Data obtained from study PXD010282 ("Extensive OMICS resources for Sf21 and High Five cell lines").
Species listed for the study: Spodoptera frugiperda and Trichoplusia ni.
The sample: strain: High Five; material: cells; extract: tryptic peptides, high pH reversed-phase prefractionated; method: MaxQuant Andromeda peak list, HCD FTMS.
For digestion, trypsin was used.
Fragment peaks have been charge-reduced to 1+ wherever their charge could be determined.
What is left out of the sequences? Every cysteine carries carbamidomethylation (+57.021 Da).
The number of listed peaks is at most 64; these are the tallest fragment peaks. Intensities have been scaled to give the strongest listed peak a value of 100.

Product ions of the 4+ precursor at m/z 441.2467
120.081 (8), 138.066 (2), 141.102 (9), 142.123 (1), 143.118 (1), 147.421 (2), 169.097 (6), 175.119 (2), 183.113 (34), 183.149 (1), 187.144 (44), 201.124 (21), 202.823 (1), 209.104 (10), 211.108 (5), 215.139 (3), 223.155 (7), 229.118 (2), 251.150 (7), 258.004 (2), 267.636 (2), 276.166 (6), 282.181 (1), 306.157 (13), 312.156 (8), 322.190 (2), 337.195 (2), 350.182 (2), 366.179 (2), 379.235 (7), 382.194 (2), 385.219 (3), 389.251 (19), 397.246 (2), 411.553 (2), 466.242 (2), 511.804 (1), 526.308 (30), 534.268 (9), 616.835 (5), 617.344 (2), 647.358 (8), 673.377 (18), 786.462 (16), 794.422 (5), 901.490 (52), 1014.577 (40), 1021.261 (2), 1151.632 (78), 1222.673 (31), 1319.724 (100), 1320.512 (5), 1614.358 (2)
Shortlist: {"EVTIPAHIDIFHLTR": 0.99}
Modified residues: none; Formula: C81H128N22O22; Calculated monoisotopic mass: 1760.9574 Da; Error: +0.2 ppm; Bond coverage: 12 of 14; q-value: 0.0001; Observed mass: 1760.958 Da
Explained peaks: F immonium at 120.081 | internal-PA-CO at 141.102 | internal-PA at 169.097 | y1+ at 175.119 | internal-TI-CO at 187.144 | a2+ at 201.124 | internal-AH at 209.104 | b2-H2O+ at 211.108 | internal-TI at 215.139 | internal-HI-CO at 223.155 | b2+ at 229.118 | internal-HI at 251.150 | y2+ at 276.166 | internal-IPA at 282.181 | internal-PAH at 306.157 | b3-H2O+ at 312.156 | internal-AHI at 322.190 | y5++ at 337.195 | internal-HID at 366.179 | y6-NH3++ at 385.219 | y3+ at 389.251 | y4+ at 526.308 | internal-PAHID at 534.268 | y5+ at 673.377 | y6+ at 786.462 | b14++ at 794.422 | y7+ at 901.490 | y8+ at 1014.577 | y9+ at 1151.632 | y10+ at 1222.673 | y11+ at 1319.724